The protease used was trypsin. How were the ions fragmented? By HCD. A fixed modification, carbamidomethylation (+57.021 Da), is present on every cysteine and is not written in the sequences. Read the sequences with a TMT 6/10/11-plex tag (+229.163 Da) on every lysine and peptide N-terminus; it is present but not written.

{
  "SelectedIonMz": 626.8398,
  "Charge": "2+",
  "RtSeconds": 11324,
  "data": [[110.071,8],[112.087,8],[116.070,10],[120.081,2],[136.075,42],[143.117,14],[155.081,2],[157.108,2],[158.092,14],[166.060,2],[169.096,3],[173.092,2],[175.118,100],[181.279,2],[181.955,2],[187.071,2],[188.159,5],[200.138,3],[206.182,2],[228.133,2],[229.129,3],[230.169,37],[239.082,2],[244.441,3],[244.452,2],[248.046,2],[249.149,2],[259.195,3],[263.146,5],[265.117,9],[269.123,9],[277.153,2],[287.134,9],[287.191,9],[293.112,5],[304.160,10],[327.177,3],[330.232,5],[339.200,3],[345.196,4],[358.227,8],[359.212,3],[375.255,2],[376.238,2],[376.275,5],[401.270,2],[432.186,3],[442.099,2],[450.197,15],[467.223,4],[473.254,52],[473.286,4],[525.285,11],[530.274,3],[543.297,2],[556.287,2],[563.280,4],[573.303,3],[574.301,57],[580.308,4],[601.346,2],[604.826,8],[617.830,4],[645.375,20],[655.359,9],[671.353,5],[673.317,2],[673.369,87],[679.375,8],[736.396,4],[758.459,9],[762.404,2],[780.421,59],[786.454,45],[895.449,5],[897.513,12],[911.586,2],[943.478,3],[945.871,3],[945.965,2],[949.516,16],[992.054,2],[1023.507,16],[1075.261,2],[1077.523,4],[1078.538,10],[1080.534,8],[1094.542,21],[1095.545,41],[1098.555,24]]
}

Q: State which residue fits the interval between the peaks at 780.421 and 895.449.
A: The observed gap, 115.028, agrees with the residue mass of aspartate (D), 115.027.

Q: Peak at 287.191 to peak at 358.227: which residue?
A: The interval measures 71.036 and matches alanine (A), residue mass 71.037.

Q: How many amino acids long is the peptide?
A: Its length is 9 residues.

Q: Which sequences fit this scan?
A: GADTVIYER
P(correct): 99%
Lower-ranked matches: none found

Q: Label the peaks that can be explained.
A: imm. R-NH3 at 112.087, imm. Y at 136.075, y1-H2O+ at 157.108, y1-NH3+ at 158.092, y1+ at 175.118, AD internal at 187.071, cleaved tag at 230.169, a1+ at 259.195, YE-CO internal at 265.117, IY internal at 277.153, y2-NH3+ at 287.134, b1+ at 287.191, YE internal at 293.112, y2+ at 304.160, a2+ at 330.232, b2+ at 358.227, y3-NH3+ at 450.197, y3+ at 467.223, b3+ at 473.254, b4-H2O+ at 556.287, y4-NH3+ at 563.280, b4+ at 574.301, y4+ at 580.308, parent-H2O++ at 617.830, a5+ at 645.375, b5-H2O+ at 655.359, b5+ at 673.369, y5+ at 679.375, a6+ at 758.459, y6+ at 780.421, b6+ at 786.454, y7+ at 895.449, b7+ at 949.516

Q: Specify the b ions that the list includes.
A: b1, b2, b3, b4, b5, b6 and b7.

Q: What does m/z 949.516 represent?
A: The identity of the m/z 949.516 peak is b7+: the first 7 residues (GADTVIY), charge 1+.

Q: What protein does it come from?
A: Phospholipid-transporting ATPase (CHLRE_12g536050v5, A0A2K3D566), residues 680 to 688; number of other genes with the same peptide: 1.

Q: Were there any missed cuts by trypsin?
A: Zero missed sites.